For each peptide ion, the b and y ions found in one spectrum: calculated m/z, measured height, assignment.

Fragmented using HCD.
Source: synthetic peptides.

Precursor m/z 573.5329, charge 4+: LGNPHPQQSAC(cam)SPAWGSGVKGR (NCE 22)
171.113 ... 22 (b2)
175.119 ... 1 (y1)
232.140 ... 2 (y2)
258.666 ... 1 (y5++)
285.156 ... 16 (b3)
302.182 ... 1 (y6++)
330.693 ... 3 (y7++)
338.854 ... 6 (y10+++)
367.865 ... 3 (y11+++)
372.693 ... 4 (b7++)
421.208 ... 8 (y12+++)
423.733 ... 4 (y8++)
436.722 ... 8 (b8++)
444.887 ... 4 (y13+++)
459.251 ... 1 (y9++)
473.898 ... 3 (y14+++)
480.238 ... 9 (b9++)
507.778 ... 36 (y10++)
515.757 ... 12 (b10++)
516.584 ... 2 (y15+++)
519.267 ... 9 (b5)
551.294 ... 26 (y11++)
559.271 ... 3 (y16+++)
591.621 ... 27 (y17+++)
595.772 ... 5 (b11++)
603.357 ... 2 (y6)
631.309 ... 57 (y12++)
637.308 ... 19 (y18+++)
639.288 ... 4 (b12++)
660.379 ... 7 (y7)
666.828 ... 19 (y13++)
669.659 ... 63 (y19+++)
707.673 ... 47 (y20+++)
710.344 ... 16 (y14++)
723.333 ... 3 (b14++)
726.680 ... 100 (y21+++)
744.379 ... 3 (b7)
774.373 ... 3 (y15++)
846.458 ... 1 (y8)
872.437 ... 2 (b8)
886.928 ... 5 (y17++)
959.469 ... 1 (b9)
1014.548 ... 1 (y10)
1030.492 ... 3 (b20++)
1030.506 ... 3 (b10)

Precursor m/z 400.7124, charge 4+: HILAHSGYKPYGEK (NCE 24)
147.113 ... 25 (y1)
251.150 ... 26 (b2)
286.669 ... 65 (b5++)
297.150 ... 68 (y5++)
330.185 ... 13 (b6++)
333.177 ... 26 (y3)
336.519 ... 7 (b9+++)
358.696 ... 11 (b7++)
361.198 ... 3 (y6++)
364.234 ... 12 (b3)
368.870 ... 8 (b10+++)
389.193 ... 17 (y10+++)
412.872 ... 3 (y11+++)
423.224 ... 4 (b11+++)
435.271 ... 67 (b4)
440.227 ... 18 (b8++)
442.231 ... 3 (b12+++)
442.729 ... 2 (y7++)
450.566 ... 23 (y12+++)
471.240 ... 21 (y8++)
485.246 ... 48 (b13+++)
488.261 ... 9 (y13+++)
496.240 ... 27 (y4)
504.275 ... 18 (b9++)
514.756 ... 100 (y9++)
572.330 ... 4 (b5)
583.285 ... 8 (y10++)
593.293 ... 55 (y5)
618.804 ... 12 (y11++)
675.346 ... 10 (y12++)
716.384 ... 3 (b7)
721.388 ... 6 (y6)
879.447 ... 4 (b8)

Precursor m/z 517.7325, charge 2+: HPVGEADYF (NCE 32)
166.086 ... 100 (y1)
235.119 ... 35 (b2)
329.150 ... 19 (y2)
334.187 ... 8 (b3)
520.251 ... 11 (b5)
591.289 ... 12 (b6)
706.315 ... 58 (b7)
869.379 ... 19 (b8)

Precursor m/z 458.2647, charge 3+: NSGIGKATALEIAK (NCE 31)
147.113 ... 65 (y1)
202.082 ... 17 (b2)
218.150 ... 55 (y2)
259.104 ... 10 (b3)
287.184 ... 14 (y5++)
331.234 ... 43 (y3)
365.198 ... 4 (b8++)
460.277 ... 68 (y4)
472.792 ... 9 (y9++)
501.303 ... 98 (y10++)
557.304 ... 6 (b6)
557.845 ... 46 (y11++)
573.361 ... 76 (y5)
586.356 ... 100 (y12++)
628.341 ... 12 (b7)
629.872 ... 51 (y13++)
644.398 ... 62 (y6)
745.445 ... 39 (y7)
800.426 ... 9 (b9)
816.483 ... 61 (y8)
1001.599 ... 12 (y10)